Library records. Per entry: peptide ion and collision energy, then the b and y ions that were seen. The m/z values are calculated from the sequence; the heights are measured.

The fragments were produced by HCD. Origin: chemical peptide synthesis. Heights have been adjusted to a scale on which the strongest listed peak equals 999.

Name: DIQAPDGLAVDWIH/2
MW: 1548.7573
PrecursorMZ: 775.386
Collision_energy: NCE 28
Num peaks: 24
156.077 132 y1
229.118 273 b2
269.161 42 y2
357.177 904 b3
428.214 410 b4
455.240 90 y3
525.267 13 b5
561.783 265 y10(2+)
570.267 149 y4
597.301 110 y11(2+)
661.330 53 y12(2+)
669.336 108 y5
697.315 8 b7
740.373 162 y6
810.399 31 b8
853.457 23 y7
881.436 15 b9
910.478 98 y8
980.505 10 b10
1025.505 46 y9
1122.558 999 y10
1193.595 254 y11
1321.654 13 y12
1394.695 3 b13

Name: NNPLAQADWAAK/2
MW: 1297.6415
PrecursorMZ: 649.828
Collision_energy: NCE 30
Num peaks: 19
147.113 113 y1
218.150 90 y2
229.093 428 b2
289.187 70 y3
326.146 177 b3
395.198 11 y7(2+)
439.230 53 b4
475.266 161 y4
487.259 15 y9(2+)
510.267 34 b5
535.785 999 y10(2+)
590.293 91 y5
592.807 38 y11(2+)
661.330 218 y6
789.389 344 y7
860.426 679 y8
973.510 191 y9
1070.563 621 y10
1152.543 25 b11

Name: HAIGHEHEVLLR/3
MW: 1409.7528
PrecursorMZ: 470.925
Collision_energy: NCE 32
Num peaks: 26
175.119 618 y1
209.103 749 b2
258.638 271 b5(2+)
288.203 110 y2
322.187 111 b3
323.159 86 b6(2+)
379.209 259 b4
383.732 602 y6(2+)
391.688 306 b7(2+)
401.287 250 y3
448.253 90 y7(2+)
456.210 396 b8(2+)
500.355 711 y4
505.744 186 b9(2+)
516.268 225 b5
516.783 327 y8(2+)
545.294 607 y9(2+)
562.286 58 b10(2+)
601.836 506 y10(2+)
629.398 999 y5
637.354 706 y11(2+)
645.310 310 b6
766.457 691 y6
895.500 372 y7
1032.558 25 y8
1089.580 105 y9

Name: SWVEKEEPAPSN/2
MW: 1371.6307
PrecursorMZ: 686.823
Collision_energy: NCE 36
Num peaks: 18
133.061 148 y1
220.093 331 y2
274.119 657 b2
317.146 999 y3
373.187 126 b3
388.183 54 y4
485.235 189 y5
493.235 10 b8(2+)
502.230 87 b4
614.278 17 y6
630.325 25 b5
759.367 132 b6
871.416 59 y8
888.410 198 b7
985.463 27 b8
1000.458 73 y9
1056.500 139 b9
1099.527 81 y10

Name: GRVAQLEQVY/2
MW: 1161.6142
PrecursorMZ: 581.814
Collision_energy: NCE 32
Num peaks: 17
182.081 367 y1
214.130 26 b2
256.651 37 b5(2+)
281.150 166 y2
313.193 106 b6(2+)
313.198 106 b3
377.714 180 b7(2+)
384.235 65 b4
409.208 12 y3
441.743 62 b8(2+)
491.277 58 b9(2+)
512.294 337 b5
553.304 9 y9(2+)
625.378 393 b6
754.421 691 b7
882.479 999 b8
981.548 174 b9

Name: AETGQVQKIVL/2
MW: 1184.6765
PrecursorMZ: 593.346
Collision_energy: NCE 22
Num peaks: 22
132.102 102 y1
201.087 135 b2
231.170 479 y2
302.135 45 b3
344.254 25 y3
359.156 19 b4
421.722 326 b8(2+)
472.349 77 y4
478.264 931 b9(2+)
487.215 87 b5
493.306 129 y9(2+)
527.798 819 b10(2+)
586.283 100 b6
600.408 88 y5
699.476 80 y6
714.342 114 b7
827.535 23 y7
842.437 331 b8
884.556 67 y8
955.521 999 b9
985.604 109 y9
1054.589 186 b10

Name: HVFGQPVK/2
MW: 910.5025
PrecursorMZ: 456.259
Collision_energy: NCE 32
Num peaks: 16
147.113 302 y1
237.135 688 b2
246.181 54 y2
285.145 114 b5(2+)
333.672 45 b6(2+)
338.195 7 y6(2+)
343.234 630 y3
384.203 60 b3
441.224 67 b4
471.293 11 y4
528.314 109 y5
569.283 999 b5
666.336 38 b6
675.382 859 y6
765.404 63 b7
774.451 342 y7

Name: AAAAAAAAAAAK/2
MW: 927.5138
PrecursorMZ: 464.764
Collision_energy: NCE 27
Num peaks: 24
143.081 651 b2
147.113 50 y1
214.119 732 b3
218.150 52 y2
285.156 515 b4
289.187 54 y3
322.690 66 y8(2+)
356.193 319 b5
358.208 60 y9(2+)
360.224 85 y4
393.727 79 y10(2+)
427.230 170 b6
429.246 16 y11(2+)
431.261 152 y5
498.267 104 b7
502.298 382 y6
569.304 60 b8
573.336 765 y7
640.341 37 b9
644.373 999 y8
711.378 11 b10
715.410 575 y9
786.447 536 y10
857.484 25 y11

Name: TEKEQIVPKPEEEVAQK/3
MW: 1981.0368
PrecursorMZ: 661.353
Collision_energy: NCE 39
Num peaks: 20
147.113 761 y1
231.098 311 b2
275.171 232 y2
346.208 529 y3
359.193 111 b3
445.277 273 y4
465.232 247 y8(2+)
488.235 348 b4
529.280 44 y9(2+)
574.320 139 y5
577.806 61 y10(2+)
616.294 448 b5
703.362 262 y6
729.378 293 b6
828.446 150 b7
832.405 176 y7
929.457 999 y8
1057.552 97 y9
1154.605 391 y10
1253.674 38 y11

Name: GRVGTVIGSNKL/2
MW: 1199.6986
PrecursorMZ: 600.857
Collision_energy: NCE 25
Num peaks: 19
132.102 36 y1
214.130 65 b2
260.197 243 y2
313.198 51 b3
374.240 92 y3
461.272 54 y4
471.262 84 b10(2+)
471.267 84 b5
518.293 344 y5
535.309 505 b11(2+)
570.336 423 b6
631.377 189 y6
683.420 982 b7
740.441 307 b8
827.473 432 b9
888.515 46 y9
941.516 999 b10
987.583 87 y10
1069.611 60 b11

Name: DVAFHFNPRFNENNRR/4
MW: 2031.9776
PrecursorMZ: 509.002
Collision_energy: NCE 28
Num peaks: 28
175.119 45 y1
187.107 649 y4(3+)
215.103 227 b2
223.135 1 y3(2+)
280.157 38 y4(2+)
286.140 97 b3
331.220 1 y2
344.678 1 y5(2+)
401.543 12 y9(3+)
401.699 2 y6(2+)
433.208 7 b4
439.557 23 y10(3+)
445.263 1 y3
475.234 8 y7(2+)
488.580 160 y11(3+)
534.266 492 y12(3+)
553.284 2 y8(2+)
570.267 9 b5
583.289 429 y13(3+)
601.810 14 y9(2+)
606.968 999 y14(3+)
620.296 2 b15(3+)
639.991 5 y15(3+)
658.832 18 y10(2+)
673.325 2 b11(2+)
732.366 47 y11(2+)
737.847 4 b12(2+)
800.896 14 y12(2+)

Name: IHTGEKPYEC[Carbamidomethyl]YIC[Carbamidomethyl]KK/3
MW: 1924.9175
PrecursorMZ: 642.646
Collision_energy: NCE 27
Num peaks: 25
147.113 76 y1
251.150 585 b2
275.208 23 y2
352.198 82 b3
435.238 49 y3
528.261 12 b9(2+)
548.323 20 y4
608.277 41 b10(2+)
630.791 67 y9(2+)
666.357 23 b6
689.808 25 b11(2+)
694.839 50 y10(2+)
711.386 23 y5
746.350 27 b12(2+)
759.360 20 y11(2+)
787.871 170 y12(2+)
826.366 24 b13(2+)
838.395 999 y13(2+)
871.416 42 y6
890.413 29 b14(2+)
906.924 32 y14(2+)
1000.459 32 y7
1055.516 20 b9
1163.522 14 y8
1260.575 93 y9

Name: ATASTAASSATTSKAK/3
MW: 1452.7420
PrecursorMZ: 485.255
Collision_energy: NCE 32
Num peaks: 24
147.113 149 y1
173.092 971 b2
218.150 86 y2
244.129 112 b3
318.190 98 y6(2+)
331.161 215 b4
346.245 101 y3
397.224 96 y8(2+)
433.277 158 y4
440.740 197 y9(2+)
476.259 158 y10(2+)
511.777 421 y11(2+)
534.325 232 y5
562.301 340 y12(2+)
605.817 867 y13(2+)
635.372 505 y6
641.336 982 y14(2+)
691.860 97 y15(2+)
706.409 333 y7
793.441 493 y8
880.473 999 y9
951.511 607 y10
1022.548 254 y11
1123.595 131 y12